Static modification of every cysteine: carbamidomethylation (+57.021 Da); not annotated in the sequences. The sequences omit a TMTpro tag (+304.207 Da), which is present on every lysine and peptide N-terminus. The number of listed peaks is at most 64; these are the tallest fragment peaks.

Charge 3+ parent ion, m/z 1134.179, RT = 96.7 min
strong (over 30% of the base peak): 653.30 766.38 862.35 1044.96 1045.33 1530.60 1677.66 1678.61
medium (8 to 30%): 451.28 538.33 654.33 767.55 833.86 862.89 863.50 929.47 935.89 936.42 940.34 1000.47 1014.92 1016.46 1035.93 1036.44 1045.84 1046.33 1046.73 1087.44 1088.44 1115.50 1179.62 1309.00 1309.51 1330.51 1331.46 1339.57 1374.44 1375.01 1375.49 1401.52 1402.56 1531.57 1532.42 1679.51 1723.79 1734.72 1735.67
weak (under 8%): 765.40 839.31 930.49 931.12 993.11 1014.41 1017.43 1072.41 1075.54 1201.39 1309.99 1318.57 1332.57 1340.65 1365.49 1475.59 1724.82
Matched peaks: 451.28 -> y1 +K, 538.33 -> y2 +S, 653.30 -> y3 +N(deam), 766.38 -> y4 +L, 929.47 -> y5 +Y, 1016.46 -> y6 +S, 1179.62 -> y7 +Y, 1339.57 -> y8 +C, 833.86 -> y11 2+ +PTE, 1723.79 -> y12 +G, 862.35 -> y12 2+, 935.89 -> y13 2+ +F, 1000.47 -> y14 2+ +E, 1036.44 -> y15 2+ +A, 839.31 -> b4, 940.34 -> b5 +T, 1087.44 -> b6 +F, 1201.39 -> b8 +GG, 1330.51 -> b9 +E, 1401.52 -> b10 +A, 1530.60 -> b11 +E, 1677.66 -> b12 +F, 1734.72 -> b13 +G, 1374.44 -> b21 2+, 1309.00 -> b20-H2O 2+, 1365.49 -> b21-H2O 2+, 654.33 -> y3 13C, 767.55 -> y4 13C, 930.49 -> y5 13C, 1017.43 -> y6 13C, 1088.44 -> b6 13C, 1331.46 -> b9 13C, 1340.65 -> y8 13C, 1402.56 -> b10 13C, 1531.57 -> b11 13C, 1678.61 -> b12 13C, 1724.82 -> y12 13C, 1735.67 -> b13 13C
Peptide call: QCMDTFGGEAEFGPTECYSYLN(deam)SK, confident, 98%
Formula: C135[13C]14H220N30[15N]4O50S3; Backbone bonds with an ion: 17 of 23; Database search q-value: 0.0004; Order not shown by the fragments: Q1-D4, P14-E16

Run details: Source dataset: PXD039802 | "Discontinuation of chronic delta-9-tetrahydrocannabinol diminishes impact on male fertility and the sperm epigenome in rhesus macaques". Species of origin: Macaca mulatta. Conditions of this sample: run type: fraction series; material: seminal fluid; mixed conditions: pre-THC, moderate THC, heavy THC and post-discontinuation samples plus pooled reference. The sample was digested using trypsin. Spectra were acquired on Orbitrap Fusion. The fragment scans are low resolution (about ±0.5 m/z).